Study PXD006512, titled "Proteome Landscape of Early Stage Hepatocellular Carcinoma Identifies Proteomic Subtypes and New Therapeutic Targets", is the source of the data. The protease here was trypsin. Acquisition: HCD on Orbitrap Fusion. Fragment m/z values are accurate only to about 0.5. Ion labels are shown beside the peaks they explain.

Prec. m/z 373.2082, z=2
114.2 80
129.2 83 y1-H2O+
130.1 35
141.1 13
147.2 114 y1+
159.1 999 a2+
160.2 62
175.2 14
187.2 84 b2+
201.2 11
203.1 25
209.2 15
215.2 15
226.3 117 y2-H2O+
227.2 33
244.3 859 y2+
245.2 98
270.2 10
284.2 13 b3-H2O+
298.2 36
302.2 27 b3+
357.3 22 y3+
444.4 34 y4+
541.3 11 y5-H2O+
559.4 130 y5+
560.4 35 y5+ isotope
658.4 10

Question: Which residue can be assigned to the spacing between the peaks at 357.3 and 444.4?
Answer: With a residue mass of 87.0, serine (S) matches the gap of 87.1.

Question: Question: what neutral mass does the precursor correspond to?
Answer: 744.402 Da, where the mass equals 2 times (m/z − 1.00728).

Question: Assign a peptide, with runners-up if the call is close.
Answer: SVDSIPK 0.99